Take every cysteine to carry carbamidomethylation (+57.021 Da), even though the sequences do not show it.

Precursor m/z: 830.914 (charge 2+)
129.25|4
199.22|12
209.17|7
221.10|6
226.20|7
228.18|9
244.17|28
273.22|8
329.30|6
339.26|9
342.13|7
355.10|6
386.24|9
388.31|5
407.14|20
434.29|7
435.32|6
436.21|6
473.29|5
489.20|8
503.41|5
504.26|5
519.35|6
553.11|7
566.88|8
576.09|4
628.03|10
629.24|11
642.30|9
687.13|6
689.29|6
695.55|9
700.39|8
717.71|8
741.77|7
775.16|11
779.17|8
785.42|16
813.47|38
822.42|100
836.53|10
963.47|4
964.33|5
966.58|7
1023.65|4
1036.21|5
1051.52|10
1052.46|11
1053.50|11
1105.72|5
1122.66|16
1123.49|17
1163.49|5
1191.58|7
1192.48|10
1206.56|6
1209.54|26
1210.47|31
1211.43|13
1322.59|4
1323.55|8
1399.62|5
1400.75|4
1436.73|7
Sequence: QPLISASQTDMTGSPK, 99%
PTMs: none
Molecular formula: C69H117N19O26S
Monoisotopic mass: 1659.8138 Da
Bonds covered: 8 of 15
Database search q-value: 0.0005
Protein's organism: Danio rerio
Measured neutral mass: 1659.813 Da
Order not shown by the fragments: Q1-L3, S7-Q8, T9-M11, G13-S14, P15-K16
Peak identities: y2 (244.17), y12 (1209.54), y11 (1122.66), y8 (836.53), y12-NH3 (1192.48), y10 (1051.52), b3 (339.26), y5 (489.20), b4-H2O (434.29), b2-NH3 (209.17), y12-H2O (1191.58), y4 (388.31), b14-H2O (1399.62), b10-H2O (1023.65), y13 (1322.59)

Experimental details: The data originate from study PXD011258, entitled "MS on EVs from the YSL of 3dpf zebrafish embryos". Taxon: Danio rerio. The sample: material: extracellular vesicles. Digest: trypsin. For these measurements the instrument was LTQ Orbitrap and fragmentation was done by HCD. Expect fragment mass errors of up to 0.5 m/z.